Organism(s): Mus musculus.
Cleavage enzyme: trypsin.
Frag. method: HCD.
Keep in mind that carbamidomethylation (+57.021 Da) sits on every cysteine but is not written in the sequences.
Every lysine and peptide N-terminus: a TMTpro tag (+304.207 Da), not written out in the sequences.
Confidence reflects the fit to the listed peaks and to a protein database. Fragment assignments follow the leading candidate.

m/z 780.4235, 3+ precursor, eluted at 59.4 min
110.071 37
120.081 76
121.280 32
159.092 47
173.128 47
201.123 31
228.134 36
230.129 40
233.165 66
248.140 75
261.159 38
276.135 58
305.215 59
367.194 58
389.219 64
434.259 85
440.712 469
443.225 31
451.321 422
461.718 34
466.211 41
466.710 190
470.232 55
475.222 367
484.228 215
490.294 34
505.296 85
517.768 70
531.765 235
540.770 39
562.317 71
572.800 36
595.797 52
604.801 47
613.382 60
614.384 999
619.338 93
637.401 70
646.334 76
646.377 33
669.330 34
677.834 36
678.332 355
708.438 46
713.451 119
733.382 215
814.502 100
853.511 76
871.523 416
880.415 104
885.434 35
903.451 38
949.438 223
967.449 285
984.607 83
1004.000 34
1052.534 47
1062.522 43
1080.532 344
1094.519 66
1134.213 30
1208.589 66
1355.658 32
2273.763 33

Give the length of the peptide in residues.
The peptide is 16 residues long.

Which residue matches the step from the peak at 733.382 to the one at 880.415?
Spacing 147.033 -> methionine (M) with oxidation, residue mass 147.035.

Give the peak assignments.
120.081  F immonium
173.128  int. SI-CO
201.123  int. SI
233.165  int. FL-CO
248.140  int. QF-CO
261.159  int. FL
276.135  int. QF
305.215  tag ion
389.219  int. IQF
434.259  b1
451.321  y1
505.296  b2
562.317  b3
614.384  y2
619.338  b4
713.451  y3
733.382  b5
814.502  y4
853.511  y5-H2O
871.523  y5
880.415  b6
903.451  b7-CH4SO
949.438  b7-H2O
967.449  b7
984.607  y6
1052.534  a8
1062.522  b8-H2O
1080.532  b8
1208.589  b9
1355.658  b10

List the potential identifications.
  EAGGNM[+15.9949]SIQFLGTVYK (0.99)

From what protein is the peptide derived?
Propionyl-CoA carboxylase alpha chain, mitochondrial (Pcca, Q91ZA3), residues 616 to 631.

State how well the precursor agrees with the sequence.
The error is -0.1 ppm relative to the theoretical m/z of 780.4235.

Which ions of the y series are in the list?
y1, y2, y3, y4, y5 and y6.

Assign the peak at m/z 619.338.
m/z 619.338 is identified as b4, representing the first 4 residues (EAGG), charge 1+.